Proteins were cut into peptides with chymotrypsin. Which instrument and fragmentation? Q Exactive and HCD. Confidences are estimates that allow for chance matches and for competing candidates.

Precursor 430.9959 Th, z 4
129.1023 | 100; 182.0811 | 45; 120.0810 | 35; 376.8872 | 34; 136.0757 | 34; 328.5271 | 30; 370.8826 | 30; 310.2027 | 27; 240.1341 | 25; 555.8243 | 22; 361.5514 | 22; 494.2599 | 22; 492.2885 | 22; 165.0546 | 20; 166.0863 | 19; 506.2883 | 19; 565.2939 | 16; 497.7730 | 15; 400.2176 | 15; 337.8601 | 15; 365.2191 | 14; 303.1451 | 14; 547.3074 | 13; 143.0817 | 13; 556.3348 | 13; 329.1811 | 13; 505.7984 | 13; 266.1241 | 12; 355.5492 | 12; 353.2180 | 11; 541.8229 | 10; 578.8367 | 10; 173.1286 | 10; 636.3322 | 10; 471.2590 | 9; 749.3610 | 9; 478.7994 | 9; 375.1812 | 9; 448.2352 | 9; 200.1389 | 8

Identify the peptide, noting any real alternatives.
AAKKTQKTVEAAEKAF
Posterior probability: 99%

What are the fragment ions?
{"imm(F)": 120.08, "b2": 143.08, "y1": 166.09, "b4^2": 200.14, "internal AEK": 329.18, "y3": 365.22, "internal AAEK": 400.22, "b9^2": 478.80, "y4": 494.26, "y5": 565.29, "b11^2": 578.84, "y6": 636.33}

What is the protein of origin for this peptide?
Ribosome quality control complex subunit NEMF (NEMF, O60524), residues 483 to 498.

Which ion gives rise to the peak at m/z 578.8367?
At m/z 578.8367 the ion is b11^2, which denotes the first 11 residues (AAKKTQKTVEA), charge 2+.

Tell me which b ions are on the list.
b2, b4, b9 and b11.